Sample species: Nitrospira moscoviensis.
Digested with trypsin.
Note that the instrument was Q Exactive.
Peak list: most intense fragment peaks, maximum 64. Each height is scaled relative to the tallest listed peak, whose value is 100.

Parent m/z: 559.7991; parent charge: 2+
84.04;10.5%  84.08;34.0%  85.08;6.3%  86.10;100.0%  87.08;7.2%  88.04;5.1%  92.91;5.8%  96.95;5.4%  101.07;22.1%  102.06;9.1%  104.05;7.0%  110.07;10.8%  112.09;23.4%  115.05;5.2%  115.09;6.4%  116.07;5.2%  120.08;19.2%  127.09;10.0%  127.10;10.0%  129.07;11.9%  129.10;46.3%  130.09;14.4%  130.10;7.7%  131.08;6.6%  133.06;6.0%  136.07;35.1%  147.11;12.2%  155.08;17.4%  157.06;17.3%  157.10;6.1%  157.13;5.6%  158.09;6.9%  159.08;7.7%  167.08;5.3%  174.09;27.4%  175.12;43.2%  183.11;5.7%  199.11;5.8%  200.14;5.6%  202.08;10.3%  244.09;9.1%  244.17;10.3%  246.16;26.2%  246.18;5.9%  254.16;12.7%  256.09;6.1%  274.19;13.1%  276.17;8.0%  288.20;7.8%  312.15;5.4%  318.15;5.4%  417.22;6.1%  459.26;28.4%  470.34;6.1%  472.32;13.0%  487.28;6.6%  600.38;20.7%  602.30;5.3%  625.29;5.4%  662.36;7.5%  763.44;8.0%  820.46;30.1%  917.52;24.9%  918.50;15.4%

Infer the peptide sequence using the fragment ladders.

With m/z 559.7991 and charge 2+, the precursor has a neutral mass of 1117.584 Da.

The y-ion series, read from the C-terminus, with a start of 19.018 (water plus a proton):
y1 175.12: +156.10 = R
y2 288.20: +113.08 = L/I
y4 472.32: +184.12 = a gap that fits A + L/I (order open)
y5 600.38: +128.06 = Q
y6 763.44: +163.06 = Y
y7 820.46: +57.02 = G
y8 917.52: +97.06 = P
Spacing between the final y ion and MH+: 201.07 = a gap that fits N + S (order open)

Combined: [201.07 Da]PGYQ[184.12 Da]LR. These steps give only the mass of each gap. Leu and Ile weigh the same, so both are written L.

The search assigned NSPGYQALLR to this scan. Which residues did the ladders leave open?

201.07: NS, 201.075 by calculation
184.12: AL, 184.121 by calculation
The whole peptide comes to 1117.588 Da, against 1117.584 measured.

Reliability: almost certain, 99%
Ion assignments:
* 175.12 = y1
* 288.20 = y2
* 472.32 = y4
* 600.38 = y5
* 763.44 = y6
* 820.46 = y7
* 917.52 = y8
* 459.26 = y8++
* 202.08 = b2
* 158.09 = y1-NH3
* 174.09 = a2
* 318.15 = int PGY
* 84.04 = immonium Q-NH3
* 86.10 = immonium L/I
* 101.07 = immonium Q
* 112.09 = immonium R-NH3
* 136.07 = immonium Y